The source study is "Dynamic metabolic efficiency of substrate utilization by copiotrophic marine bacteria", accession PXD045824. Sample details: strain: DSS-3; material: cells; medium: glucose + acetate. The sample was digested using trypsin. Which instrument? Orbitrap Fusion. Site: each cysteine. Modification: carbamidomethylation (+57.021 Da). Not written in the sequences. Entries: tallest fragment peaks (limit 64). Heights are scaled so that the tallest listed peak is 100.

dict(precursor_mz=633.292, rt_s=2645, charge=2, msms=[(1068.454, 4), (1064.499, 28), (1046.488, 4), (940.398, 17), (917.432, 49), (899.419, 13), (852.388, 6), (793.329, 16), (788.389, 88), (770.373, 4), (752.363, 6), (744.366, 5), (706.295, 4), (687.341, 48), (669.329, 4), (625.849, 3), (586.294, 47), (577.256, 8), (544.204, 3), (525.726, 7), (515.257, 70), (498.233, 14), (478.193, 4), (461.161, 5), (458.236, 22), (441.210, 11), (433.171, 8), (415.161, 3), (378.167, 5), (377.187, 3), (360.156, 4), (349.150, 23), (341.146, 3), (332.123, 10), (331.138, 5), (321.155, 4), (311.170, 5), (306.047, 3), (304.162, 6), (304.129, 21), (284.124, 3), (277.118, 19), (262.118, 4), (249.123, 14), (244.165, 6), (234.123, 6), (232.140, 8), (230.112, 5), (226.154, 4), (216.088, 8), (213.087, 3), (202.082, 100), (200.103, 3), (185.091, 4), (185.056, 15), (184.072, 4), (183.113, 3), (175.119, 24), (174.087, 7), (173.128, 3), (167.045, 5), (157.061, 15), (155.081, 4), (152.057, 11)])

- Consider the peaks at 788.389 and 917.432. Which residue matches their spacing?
  The two peaks differ by 129.043; this matches glutamate (E), residue mass 129.043.

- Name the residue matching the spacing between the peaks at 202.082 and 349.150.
  The separation is 147.068, consistent with phenylalanine (F) at residue mass 147.068.

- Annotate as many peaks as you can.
  y1: 175.119
y2: 304.162
y4: 458.236
y5: 515.257
y6: 586.294
y7: 687.341
y8: 788.389
y9: 917.432
y10: 1064.499
b2: 202.082
b3: 349.150
b4: 478.193
y4-NH3: 441.210
y5-NH3: 498.233
y7-H2O: 669.329
y8-H2O: 770.373
y9-H2O: 899.419
y10-H2O: 1046.488
b2-H2O: 184.072
b2-NH3: 185.056
b3-H2O: 331.138
b3-NH3: 332.123
b4-NH3: 461.161
a2: 174.087
a3: 321.155
GP internal: 155.081
TAG internal: 230.112
NF-CO internal: 234.123
FE-CO internal: 249.123
NF internal: 262.118
FE internal: 277.118
PGE internal: 284.124
GPGE internal: 341.146
FET-H2O internal: 360.156
FET internal: 378.167

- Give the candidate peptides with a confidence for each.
    SNFETTAGPGER: 0.99

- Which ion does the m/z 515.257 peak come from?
  m/z 515.257 is y5: the last 5 residues (GPGER), charge 1+.

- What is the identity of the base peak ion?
  The ion b2 accounts for m/z 202.082: the first 2 residues (SN), charge 1+.

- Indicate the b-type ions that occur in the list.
  b2, b3 and b4.